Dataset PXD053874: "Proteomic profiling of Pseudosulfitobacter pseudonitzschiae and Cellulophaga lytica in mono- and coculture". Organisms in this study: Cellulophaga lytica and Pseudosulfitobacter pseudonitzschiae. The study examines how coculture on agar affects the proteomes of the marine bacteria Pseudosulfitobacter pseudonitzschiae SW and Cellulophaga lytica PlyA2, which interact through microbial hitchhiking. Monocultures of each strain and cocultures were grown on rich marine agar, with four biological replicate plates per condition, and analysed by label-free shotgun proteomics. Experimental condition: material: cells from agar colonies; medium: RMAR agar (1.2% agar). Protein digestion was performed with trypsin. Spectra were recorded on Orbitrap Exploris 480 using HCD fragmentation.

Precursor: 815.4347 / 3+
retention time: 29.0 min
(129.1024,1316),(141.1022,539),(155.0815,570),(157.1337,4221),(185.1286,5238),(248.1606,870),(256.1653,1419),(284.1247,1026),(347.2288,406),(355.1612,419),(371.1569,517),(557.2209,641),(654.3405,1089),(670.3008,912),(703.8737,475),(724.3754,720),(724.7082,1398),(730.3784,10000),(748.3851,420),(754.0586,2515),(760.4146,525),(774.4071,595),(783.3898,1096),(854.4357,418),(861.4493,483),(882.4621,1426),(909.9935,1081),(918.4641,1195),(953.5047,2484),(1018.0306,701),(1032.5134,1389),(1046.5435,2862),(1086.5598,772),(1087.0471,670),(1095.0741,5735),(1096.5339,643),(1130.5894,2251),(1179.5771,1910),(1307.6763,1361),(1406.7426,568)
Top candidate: AIAPGESGELLVKFNGSGQNQVTK, probability 99%
Chemical formula: C106H174N30O36; Calculated mass: 2443.2707 Da; Precursor mass error: +4.7 ppm; Share of listed intensity explained: 87%; Bonds covered: 16 of 23; Precursor neutral mass: 2443.282 Da; Residues whose order the peaks leave open: A1-I2, G8-L10, G18-Q21, T23-K24
Peak identities:
(129.1024,1316) y1-H2O,(141.1022,539) ?,(155.0815,570) internal PG,(157.1337,4221) a2,(185.1286,5238) b2,(248.1606,870) y2,(256.1653,1419) b3,(284.1247,1026) internal PGE,(347.2288,406) y3,(355.1612,419) internal APGE,(371.1569,517) internal PGES,(557.2209,641) internal PGESGE,(654.3405,1089) y12^2,(670.3008,912) ?,(703.8737,475) y13^2,(724.3754,720) ?,(724.7082,1398) ?,(730.3784,10000) y21^3,(748.3851,420) ?,(754.0586,2515) y22^3,(760.4146,525) y14^2,(774.4071,595) y7,(783.3898,1096) ?,(854.4357,418) ?,(861.4493,483) y8,(882.4621,1426) ?,(909.9935,1081) y17^2,(918.4641,1195) y9,(953.5047,2484) y18^2,(1018.0306,701) y19^2,(1032.5134,1389) y10,(1046.5435,2862) y20^2,(1086.5598,772) y21-NH3^2,(1087.0471,670) ?,(1095.0741,5735) y21^2,(1096.5339,643) ?,(1130.5894,2251) y22^2,(1179.5771,1910) y11,(1307.6763,1361) y12,(1406.7426,568) y13